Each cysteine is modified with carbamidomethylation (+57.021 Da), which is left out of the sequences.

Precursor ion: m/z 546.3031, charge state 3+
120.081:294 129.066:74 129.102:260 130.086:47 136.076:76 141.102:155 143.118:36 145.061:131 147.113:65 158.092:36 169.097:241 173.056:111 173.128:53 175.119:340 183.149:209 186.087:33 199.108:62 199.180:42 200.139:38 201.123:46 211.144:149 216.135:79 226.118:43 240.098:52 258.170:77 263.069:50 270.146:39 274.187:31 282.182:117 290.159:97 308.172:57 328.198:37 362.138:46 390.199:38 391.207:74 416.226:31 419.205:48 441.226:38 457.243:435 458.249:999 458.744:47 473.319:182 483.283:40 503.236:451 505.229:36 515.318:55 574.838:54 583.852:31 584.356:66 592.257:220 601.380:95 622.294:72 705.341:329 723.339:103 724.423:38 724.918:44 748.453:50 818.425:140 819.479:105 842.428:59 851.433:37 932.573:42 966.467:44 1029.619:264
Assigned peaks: 175.119 [y1 +R]; 473.319 [y4 +GLK]; 601.380 [y5 +Q]; 748.453 [y6 +F]; 819.479 [y7 +A]; 932.573 [y8 +L]; 1029.619 [y9 +P]; 515.318 [y9 2+]; 583.852 [y10 2+ +H]; 173.056 [b1 +[+43.0058]-E]; 705.341 [b6]; 818.425 [b7 +L]; 158.092 [y1-NH3]; 200.139 [y3-NH3 2+]; 584.356 [y5-NH3]; 724.423 [y13-NH3 2+]; 145.061 [a1]; 282.182 [internal PLA]; 308.172 [internal GIH]; 120.081 [Imm-F]; 724.918 [y13-NH3 2+ M+1]
Interpretation: [+43.0058]-EQGIHPLAFQGLKR (0.99)
PTMs: carbamylation on the N-terminus | Molecular formula: C73H117N23O20 | Monoisotopic mass: 1635.8845 Da | Bond coverage: 9 of 13 | Protein: Podocan (PODN, Q7Z5L7) | Species: Homo sapiens | Order not fixed by the main ion series: Q2-I4, G11-K13

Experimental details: organism=Homo sapiens. Sample details: material: lung tissue; clinical group: lung squamous cell carcinoma tumor; method: label-free LC-MS/MS, Q Exactive, basic reversed-phase fractionation; fraction: bRPLC fraction 03. Proteolytic enzyme: trypsin. Tandem mass spectra were obtained by HCD.